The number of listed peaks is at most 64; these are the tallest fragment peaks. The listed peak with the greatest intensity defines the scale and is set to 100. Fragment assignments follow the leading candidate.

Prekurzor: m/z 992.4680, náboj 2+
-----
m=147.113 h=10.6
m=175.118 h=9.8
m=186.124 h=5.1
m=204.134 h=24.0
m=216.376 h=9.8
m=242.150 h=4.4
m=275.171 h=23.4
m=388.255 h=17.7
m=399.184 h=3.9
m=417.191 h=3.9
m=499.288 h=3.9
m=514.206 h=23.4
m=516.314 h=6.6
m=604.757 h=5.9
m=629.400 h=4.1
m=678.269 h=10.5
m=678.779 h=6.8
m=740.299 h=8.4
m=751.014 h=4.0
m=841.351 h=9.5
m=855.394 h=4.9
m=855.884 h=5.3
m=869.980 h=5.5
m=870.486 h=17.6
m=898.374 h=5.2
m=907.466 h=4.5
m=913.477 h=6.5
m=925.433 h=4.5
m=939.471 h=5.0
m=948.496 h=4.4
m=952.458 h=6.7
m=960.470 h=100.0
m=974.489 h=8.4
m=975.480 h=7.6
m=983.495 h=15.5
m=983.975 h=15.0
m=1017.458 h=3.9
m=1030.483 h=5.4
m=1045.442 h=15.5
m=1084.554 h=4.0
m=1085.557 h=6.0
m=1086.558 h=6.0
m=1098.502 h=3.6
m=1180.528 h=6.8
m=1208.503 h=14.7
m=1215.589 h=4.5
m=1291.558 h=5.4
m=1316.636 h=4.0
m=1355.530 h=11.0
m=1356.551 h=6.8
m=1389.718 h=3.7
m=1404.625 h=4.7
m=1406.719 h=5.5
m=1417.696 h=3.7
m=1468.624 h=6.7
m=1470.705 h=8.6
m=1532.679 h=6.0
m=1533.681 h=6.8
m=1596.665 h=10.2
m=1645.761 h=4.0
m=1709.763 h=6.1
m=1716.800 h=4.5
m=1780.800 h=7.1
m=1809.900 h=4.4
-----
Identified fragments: 147.113 = y_1+, 204.134 = y_2+, 275.171 = y_3+, 388.255 = y_4+, 516.314 = y_5+, 629.400 = y_6+, 1086.558 = y_9+, 399.184 = b_3+, 514.206 = b_4+, 740.299 = b_6+, 841.351 = b_7+, 898.374 = b_8+, 1045.442 = b_9+, 1208.503 = b_10+, 604.757 = b_10++, 1355.530 = b_11+, 678.269 = b_11++, 1468.624 = b_12+, 1596.665 = b_13+, 1709.763 = b_14+, 855.394 = b_14++, 1780.800 = b_15+, 186.124 = y_2-H2O+, 499.288 = y_5-NH3+, 1404.625 = b_12-CH4SO+, 1532.679 = b_13-CH4SO+, 1645.761 = b_14-CH4SO+, 1716.800 = b_15-CH4SO+, 960.470 = parent-CH4SO++, 242.150 = LQ internal, 1533.681 = b_13-CH4SO+ M+1
Potential peptides:
- C[Pyro-carbamidomethyl]VRDPETGFYM[Oxidation]LQLAGK (70%)
Measured neutral mass: 1982.921 Da

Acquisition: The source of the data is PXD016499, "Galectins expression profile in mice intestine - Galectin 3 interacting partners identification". The biological source of the sample is Mus musculus. Sample conditions: strain: C57BL/6; material: jejunum enterocytes. Protease: trypsin. Note that fragmentation was by HCD.